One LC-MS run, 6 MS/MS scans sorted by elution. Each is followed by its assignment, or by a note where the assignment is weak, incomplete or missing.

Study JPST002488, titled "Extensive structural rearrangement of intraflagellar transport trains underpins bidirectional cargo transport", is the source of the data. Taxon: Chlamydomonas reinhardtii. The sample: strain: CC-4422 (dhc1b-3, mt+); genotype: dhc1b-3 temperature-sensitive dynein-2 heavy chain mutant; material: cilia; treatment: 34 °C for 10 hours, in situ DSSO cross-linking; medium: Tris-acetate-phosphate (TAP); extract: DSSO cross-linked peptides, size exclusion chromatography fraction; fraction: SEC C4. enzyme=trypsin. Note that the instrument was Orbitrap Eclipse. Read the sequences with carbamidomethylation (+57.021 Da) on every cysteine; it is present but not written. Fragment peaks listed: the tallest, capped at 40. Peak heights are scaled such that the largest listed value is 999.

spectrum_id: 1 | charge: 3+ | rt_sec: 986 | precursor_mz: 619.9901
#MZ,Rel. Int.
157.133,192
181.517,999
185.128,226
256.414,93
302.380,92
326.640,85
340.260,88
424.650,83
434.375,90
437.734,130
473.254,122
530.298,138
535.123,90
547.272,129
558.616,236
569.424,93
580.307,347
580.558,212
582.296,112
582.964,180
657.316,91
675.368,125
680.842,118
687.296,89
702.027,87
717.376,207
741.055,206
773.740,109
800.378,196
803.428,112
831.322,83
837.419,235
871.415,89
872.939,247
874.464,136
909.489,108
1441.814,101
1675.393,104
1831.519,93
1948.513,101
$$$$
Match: LAADKDGEIAAQKEAAEK
Confidence in the match: good
PTMs: none; Cleavages seen: 8 of 17
Fragment annotation: 157.133 -> a2; 185.128 -> b2; 437.734 -> y8(2+); 473.254 -> y9(2+); 547.272 -> y5; 558.616 -> y16(3+); 582.296 -> y17(3+); 675.368 -> y6; 800.378 -> b8; 803.428 -> y7; 837.419 -> y16(2+); 872.939 -> y17(2+); 874.464 -> y8

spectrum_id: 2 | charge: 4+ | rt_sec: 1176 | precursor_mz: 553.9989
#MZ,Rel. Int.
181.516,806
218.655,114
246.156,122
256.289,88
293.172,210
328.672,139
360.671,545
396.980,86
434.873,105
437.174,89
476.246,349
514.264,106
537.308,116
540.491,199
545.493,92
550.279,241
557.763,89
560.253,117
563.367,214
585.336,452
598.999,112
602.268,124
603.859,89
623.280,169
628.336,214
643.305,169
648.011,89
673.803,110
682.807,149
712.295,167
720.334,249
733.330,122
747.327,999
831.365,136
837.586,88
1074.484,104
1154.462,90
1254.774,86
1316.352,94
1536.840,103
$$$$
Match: RCSSLM[Oxidation]RPDGSTEPM[Oxidation]TEAR
Confidence in the match: good
PTMs: oxidation on M6 and oxidation on M15; Cleavages seen: 6 of 18
Fragment annotation: 246.156 -> y2; 328.672 -> y6-CH4SO(2+); 360.671 -> y6(2+); 476.246 -> y4; 560.253 -> b9(2+); 623.280 -> y5; 673.803 -> b12-H2O(2+); 682.807 -> b12(2+); 720.334 -> y6; 747.327 -> b13(2+); 831.365 -> y7-H2O

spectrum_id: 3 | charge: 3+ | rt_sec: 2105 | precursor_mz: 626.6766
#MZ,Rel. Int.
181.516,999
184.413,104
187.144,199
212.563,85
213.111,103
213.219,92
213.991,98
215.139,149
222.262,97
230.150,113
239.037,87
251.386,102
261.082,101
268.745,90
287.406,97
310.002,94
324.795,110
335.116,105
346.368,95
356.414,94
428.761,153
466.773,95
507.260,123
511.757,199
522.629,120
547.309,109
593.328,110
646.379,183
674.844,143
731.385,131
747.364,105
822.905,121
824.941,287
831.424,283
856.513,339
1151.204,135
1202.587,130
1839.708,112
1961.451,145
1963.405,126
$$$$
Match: TKGGLGGCKYPLVADLTK
Confidence in the match: tentative
Fragment annotation: 230.150 -> b2; 428.761 -> y8(2+); 511.757 -> b10(2+); 547.309 -> y5; 646.379 -> y6; 824.941 -> y16(2+); 856.513 -> y8

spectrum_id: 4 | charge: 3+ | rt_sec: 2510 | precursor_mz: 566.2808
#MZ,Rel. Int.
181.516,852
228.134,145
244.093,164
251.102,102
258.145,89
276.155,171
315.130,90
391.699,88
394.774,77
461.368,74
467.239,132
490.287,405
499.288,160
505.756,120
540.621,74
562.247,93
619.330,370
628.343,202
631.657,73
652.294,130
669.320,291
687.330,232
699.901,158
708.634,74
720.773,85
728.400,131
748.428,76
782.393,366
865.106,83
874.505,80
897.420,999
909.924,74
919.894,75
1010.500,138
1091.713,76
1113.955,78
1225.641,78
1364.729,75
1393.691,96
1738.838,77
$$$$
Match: LNEATGTIDYETLEK
Confidence in the match: firm
PTMs: none; Cleavages seen: 7 of 14
Fragment annotation: 228.134 -> b2; 244.093 -> internal NE; 258.145 -> y2-H2O; 276.155 -> y2; 315.130 -> internal NEA; 391.699 -> y6(2+); 490.287 -> y4; 505.756 -> y8(2+); 619.330 -> y5; 669.320 -> b7-H2O; 687.330 -> b7; 782.393 -> y6; 897.420 -> y7; 1010.500 -> y8

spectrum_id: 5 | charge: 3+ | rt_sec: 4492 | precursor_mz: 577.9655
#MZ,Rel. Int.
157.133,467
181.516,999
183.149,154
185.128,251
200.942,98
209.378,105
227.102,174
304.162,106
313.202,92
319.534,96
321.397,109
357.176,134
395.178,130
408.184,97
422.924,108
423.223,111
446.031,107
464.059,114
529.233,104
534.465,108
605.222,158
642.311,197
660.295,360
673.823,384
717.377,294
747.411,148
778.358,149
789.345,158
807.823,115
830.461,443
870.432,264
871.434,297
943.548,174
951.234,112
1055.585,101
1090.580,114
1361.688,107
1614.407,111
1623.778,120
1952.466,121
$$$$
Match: ALDDVQM[Oxidation]LLDDQIVK
Confidence in the match: good
PTMs: oxidation on M7; Cleavages seen: 5 of 14
Fragment annotation: 157.133 -> a2; 185.128 -> b2; 357.176 -> internal DQI; 642.311 -> b6; 717.377 -> y6; 789.345 -> b7; 830.461 -> y7; 943.548 -> y8; 1090.580 -> y9

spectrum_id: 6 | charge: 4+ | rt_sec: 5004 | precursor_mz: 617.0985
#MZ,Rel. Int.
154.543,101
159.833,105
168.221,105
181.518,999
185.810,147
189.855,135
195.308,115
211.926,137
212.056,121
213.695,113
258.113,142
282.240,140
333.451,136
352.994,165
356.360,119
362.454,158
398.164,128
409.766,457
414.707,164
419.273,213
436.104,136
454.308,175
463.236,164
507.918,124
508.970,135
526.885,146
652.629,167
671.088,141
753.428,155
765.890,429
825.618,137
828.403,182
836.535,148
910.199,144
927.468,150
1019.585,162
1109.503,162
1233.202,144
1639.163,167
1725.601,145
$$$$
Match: LIRPDKLVGAIQAYVHEVMGQK
Confidence in the match: tentative
Fragment annotation: 409.766 -> b7-H2O(2+); 414.707 -> y7(2+); 463.236 -> y4; 765.890 -> y14(2+); 828.403 -> y7; 836.535 -> b7; 927.468 -> y8